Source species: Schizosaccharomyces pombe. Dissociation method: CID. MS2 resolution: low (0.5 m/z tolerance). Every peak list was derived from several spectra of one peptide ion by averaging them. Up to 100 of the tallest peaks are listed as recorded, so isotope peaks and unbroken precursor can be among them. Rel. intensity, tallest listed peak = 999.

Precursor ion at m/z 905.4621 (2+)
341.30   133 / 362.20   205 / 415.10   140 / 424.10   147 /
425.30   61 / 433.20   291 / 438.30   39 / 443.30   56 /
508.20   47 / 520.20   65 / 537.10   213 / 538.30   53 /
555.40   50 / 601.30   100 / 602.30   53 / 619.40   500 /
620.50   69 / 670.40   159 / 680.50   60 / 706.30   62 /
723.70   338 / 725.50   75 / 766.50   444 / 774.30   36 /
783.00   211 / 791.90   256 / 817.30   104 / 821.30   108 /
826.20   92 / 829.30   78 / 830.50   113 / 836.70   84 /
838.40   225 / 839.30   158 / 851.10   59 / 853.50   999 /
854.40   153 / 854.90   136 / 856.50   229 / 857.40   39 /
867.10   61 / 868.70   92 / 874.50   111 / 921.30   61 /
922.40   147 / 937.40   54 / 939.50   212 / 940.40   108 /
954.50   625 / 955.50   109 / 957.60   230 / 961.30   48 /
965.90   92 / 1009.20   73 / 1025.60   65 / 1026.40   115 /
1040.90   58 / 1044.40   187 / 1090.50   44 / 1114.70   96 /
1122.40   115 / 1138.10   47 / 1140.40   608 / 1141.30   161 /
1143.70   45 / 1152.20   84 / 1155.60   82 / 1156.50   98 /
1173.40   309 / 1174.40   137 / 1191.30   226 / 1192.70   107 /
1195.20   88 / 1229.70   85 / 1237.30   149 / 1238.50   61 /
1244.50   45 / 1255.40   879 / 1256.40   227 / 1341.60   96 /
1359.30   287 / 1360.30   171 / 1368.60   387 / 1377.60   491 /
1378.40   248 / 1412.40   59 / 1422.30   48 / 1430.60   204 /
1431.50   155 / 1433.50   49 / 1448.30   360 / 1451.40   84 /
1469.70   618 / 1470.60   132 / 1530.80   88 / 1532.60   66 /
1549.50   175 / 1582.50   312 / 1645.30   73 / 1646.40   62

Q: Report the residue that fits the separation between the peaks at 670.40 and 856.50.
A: The match is tryptophan (W): gap 186.10, residue mass 186.08.

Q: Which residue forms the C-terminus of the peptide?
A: Lysine [K].

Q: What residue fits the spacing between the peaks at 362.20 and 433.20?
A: The gap comes to 71.00. The residue that fits is alanine (A), residue mass 71.04.

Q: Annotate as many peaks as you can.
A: 362.20 is y3 | 433.20 is y4 | 619.40 is y5 | 766.50 is y6 | 853.50 is y7 | 954.50 is y8 | 1140.40 is y9 | 1255.40 is y10 | 1368.60 is y11 | 1469.70 is y12 | 1582.50 is y13 | 791.90 is y13^2+ | 341.30 is b3 | 555.40 is b5 | 670.40 is b6 | 856.50 is b7 | 957.60 is b8 | 1044.40 is b9 | 1377.60 is b11 | 415.10 is y4-18 | 601.30 is y5-18 | 937.40 is y8-17 | 1122.40 is y9-18 | 424.10 is b4-18 | 838.40 is b7-18 | 939.50 is b8-18 | 1026.40 is b9-18 | 1430.60 is b12-18 | 1532.60 is b13-17 | 620.50 is y5 M+1 | 854.40 is y7 M+1 | 857.40 is b7 M+1 | 955.50 is y8 M+1 | 1141.30 is y9 M+1 | 1256.40 is y10 M+1 | 1378.40 is b11 M+1 | 1431.50 is b12-18 M+1 | 1470.60 is y12 M+1

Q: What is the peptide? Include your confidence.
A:
  NILTLDWTSFWATNK [0.99]

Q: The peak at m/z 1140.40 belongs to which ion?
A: Peak m/z 1140.40 -> y9: the last 9 residues (WTSFWATNK), charge 1+.

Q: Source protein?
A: Probable glutamate--tRNA ligase, cytoplasmic (gus1, O13775), residues 492 to 506.